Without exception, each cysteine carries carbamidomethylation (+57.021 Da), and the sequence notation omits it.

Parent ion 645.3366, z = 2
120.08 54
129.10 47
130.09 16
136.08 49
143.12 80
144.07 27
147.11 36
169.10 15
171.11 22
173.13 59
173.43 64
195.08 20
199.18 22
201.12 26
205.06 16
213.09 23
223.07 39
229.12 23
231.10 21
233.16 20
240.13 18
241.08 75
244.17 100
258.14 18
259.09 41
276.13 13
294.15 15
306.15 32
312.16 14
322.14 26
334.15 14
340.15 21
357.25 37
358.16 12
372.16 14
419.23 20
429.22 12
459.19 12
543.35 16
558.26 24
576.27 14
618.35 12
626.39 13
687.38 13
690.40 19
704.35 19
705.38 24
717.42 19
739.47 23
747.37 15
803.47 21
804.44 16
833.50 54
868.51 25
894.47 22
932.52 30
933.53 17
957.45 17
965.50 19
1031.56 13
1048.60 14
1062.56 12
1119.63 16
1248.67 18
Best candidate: (ac)-ESVELM(ox)SVLPK [probable]
Monoisotopic mass: 1288.6585 Da
Mass error: +0.1 ppm
Cleavages seen: 8 of 10
Precursor neutral mass: 1288.659 Da
Order taken from the database: E1-S2, S7-V8
Fragment ions: {"129.10": "y1-H2O", "130.09": "y1-NH3", "144.07": "a1", "147.11": "y1", "231.10": "a2", "241.08": "b2-H2O", "244.17": "y2", "259.09": "b2", "334.15": "int(M(ox)SV)", "340.15": "b3-H2O", "357.25": "y3", "358.16": "b3", "543.35": "y5", "626.39": "y6-CH4SO", "690.40": "y6", "739.47": "y7-CH4SO", "803.47": "y7", "868.51": "y8-CH4SO", "932.52": "y8"}

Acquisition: The sample analysed here came from Fusobacterium nucleatum subsp. nucleatum ATCC 23726. The study maps the RNA landscape of Fusobacterium nucleatum and tests the regulatory sRNA FoxI by proteomics. Total protein or outer membrane fractions were analysed from bacteria carrying an empty vector, a FoxI overexpression plasmid, or a plasmid expressing the mutant FoxI-3C, with a gel region of interest analysed. Sample conditions: strain: ATCC 23726. Peptides were produced with trypsin as the protease. Which instrument and fragmentation? Orbitrap Fusion and HCD.